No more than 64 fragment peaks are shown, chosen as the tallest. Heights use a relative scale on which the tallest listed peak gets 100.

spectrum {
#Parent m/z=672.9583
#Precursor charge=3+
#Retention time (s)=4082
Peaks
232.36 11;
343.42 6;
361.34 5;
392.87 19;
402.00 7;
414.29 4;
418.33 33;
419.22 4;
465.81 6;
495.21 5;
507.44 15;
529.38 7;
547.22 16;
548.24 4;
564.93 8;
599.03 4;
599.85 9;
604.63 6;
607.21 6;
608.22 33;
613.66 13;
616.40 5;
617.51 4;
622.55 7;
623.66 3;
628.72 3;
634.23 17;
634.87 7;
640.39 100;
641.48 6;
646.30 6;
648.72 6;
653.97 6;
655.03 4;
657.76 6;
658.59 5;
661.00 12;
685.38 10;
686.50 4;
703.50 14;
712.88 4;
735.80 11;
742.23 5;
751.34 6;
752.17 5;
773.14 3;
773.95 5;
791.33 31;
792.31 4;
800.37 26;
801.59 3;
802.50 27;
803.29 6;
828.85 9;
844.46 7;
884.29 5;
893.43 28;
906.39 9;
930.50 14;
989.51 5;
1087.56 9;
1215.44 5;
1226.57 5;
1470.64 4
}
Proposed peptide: (tmt)-IADSSVQT(ph)DDEEGEGR, probability 99%
Modifications: a TMT 6/10/11-plex tag on the N-terminus and phosphorylation on T8
Formula: C74[13C]4H127N21[15N]O38P
Monoisotopic mass: 2015.8524 Da
Cleavages seen: 11 of 15
Species: Mus musculus
Order taken from the database: I1-A2, D3-S4, D10-E11, G15-R16
Peak labels:
y2+ 232.36
y3+ 361.34
b2+ 414.29
y4+ 418.33
y4+ 13C 419.22
y9-H3PO4++ 495.21
b8-H3PO4++ 507.44
y5+ 547.22
y5+ 13C 548.24
b9-H3PO4++ 564.93
y10++ 608.22
b9++ 613.66
b4+ 616.40
b10-H3PO4++ 622.55
p-H3PO4+++ 640.39
y11++ 657.76
b5-H2O+ 685.38
b5-H2O+ 13C 686.50
b5+ 703.50
b11++ or y13-H2O++ 735.80
b12-H3PO4++ 751.34
y7+ 791.33
y7+ 13C 792.31
b12++ 800.37
b6+ or y14++ 802.50
b13++ or y15-H2O++ 828.85
b14-H3PO4++ 844.46
b14++ 893.43
y8+ 906.39
b7+ 930.50
y9-H3PO4+ 989.51
y9+ 1087.56
y10+ 1215.44
b9+ 1226.57
b11+ 1470.64

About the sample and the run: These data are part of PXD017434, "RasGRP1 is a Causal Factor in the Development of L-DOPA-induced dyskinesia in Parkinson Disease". Sample species: Mus musculus. Experimental condition: material: striatum; treatment: L-DOPA; extract: phosphopeptide enrichment (Fe-NTA). Protease for the digest: trypsin. The fragmentation method was CID, and the measurements were made on Orbitrap Fusion. Fragment m/z values are accurate only to about 0.5.